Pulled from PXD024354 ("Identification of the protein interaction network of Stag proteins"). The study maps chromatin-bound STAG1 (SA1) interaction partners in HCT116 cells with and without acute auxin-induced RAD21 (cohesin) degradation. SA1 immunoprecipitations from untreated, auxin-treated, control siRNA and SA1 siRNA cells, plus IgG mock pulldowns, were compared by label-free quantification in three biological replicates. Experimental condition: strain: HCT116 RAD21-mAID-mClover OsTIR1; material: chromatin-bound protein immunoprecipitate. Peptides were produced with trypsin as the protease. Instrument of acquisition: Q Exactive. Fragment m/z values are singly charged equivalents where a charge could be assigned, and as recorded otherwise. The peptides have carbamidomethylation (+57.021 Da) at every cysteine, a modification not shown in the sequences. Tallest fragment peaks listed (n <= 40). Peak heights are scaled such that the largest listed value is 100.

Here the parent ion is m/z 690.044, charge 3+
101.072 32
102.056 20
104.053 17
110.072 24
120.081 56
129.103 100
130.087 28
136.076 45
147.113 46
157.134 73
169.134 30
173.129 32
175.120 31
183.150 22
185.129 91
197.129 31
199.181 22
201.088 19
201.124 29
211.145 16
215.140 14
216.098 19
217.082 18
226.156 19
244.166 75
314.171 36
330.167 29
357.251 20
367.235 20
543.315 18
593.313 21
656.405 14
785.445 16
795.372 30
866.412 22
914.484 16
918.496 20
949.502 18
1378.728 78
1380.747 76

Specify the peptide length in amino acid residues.
It contains 19 residues.

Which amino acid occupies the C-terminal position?
Lysine, K.

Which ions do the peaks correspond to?
147.113 -> y(1) +K; 244.166 -> y(2) +P; 357.251 -> y(3) +L; 543.315 -> y(5) +AD; 656.405 -> y(6) +L; 785.445 -> y(7) +E; 914.484 -> y(8) +E; 185.129 -> b(2) +LA; 314.171 -> b(3) +E; 129.103 -> y(1)-H2O; 130.087 -> y(1)-NH3; 226.156 -> y(2)-H2O; 157.134 -> a(2); 330.167 -> internal-ESL; 101.072 -> Imm-Q; 102.056 -> Imm-E

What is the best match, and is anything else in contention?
{"LAESLLALSQQEELADLPK": 0.99}

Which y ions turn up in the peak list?
y1, y2, y3, y5, y6, y7 and y8.